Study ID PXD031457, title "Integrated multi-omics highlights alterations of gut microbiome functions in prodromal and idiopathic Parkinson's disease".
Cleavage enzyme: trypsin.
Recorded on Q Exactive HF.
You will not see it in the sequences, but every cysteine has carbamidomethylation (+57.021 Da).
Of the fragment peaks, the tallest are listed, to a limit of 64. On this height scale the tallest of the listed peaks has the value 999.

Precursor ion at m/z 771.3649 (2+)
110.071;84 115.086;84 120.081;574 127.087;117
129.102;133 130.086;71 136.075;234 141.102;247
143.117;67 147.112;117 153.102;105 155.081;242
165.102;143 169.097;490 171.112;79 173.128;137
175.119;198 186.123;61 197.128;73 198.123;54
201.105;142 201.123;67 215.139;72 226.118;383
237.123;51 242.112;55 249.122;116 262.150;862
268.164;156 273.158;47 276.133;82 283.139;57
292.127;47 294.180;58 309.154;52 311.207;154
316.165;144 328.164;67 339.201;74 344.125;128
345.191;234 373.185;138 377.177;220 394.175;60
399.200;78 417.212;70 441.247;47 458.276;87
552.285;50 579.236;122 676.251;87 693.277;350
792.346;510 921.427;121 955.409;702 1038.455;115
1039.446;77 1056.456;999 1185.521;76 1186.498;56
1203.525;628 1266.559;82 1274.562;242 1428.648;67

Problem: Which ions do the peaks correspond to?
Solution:
- 1056.456: y9
- 262.150: y2
- 955.409: y8
- 1203.525: y10
- 120.081: Imm-F
- 792.346: y7
- 169.097: internal PA
- 226.118: internal GPA
- 693.277: y6
- 141.102: internal PA-28
- 155.081: internal GP
- 1274.562: y11
- 136.075: Imm-Y
- 377.177: y3
- 175.119: y1
- 268.164: b3
- 311.207: a4
- 316.165: internal PAF
- 373.185: internal GPAF
- 579.236: y5
- 127.087: internal GP-28
- 249.122: internal FT
- 1038.455: y9-18
- 153.102: b2-18
- 676.251: y6-17
- 171.112: b2
- 1185.521: y10-18
- 339.201: b4
- 417.212: internal PAFT
- 143.117: a2
- 1186.498: y10-17

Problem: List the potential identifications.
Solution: IGPAFTYVNSDDSR
Reliability: 99%
Alternative assignments: n/a

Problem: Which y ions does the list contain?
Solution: y1, y2, y3, y5, y6, y7, y8, y9, y10 and y11.

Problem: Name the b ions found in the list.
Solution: b2, b3 and b4.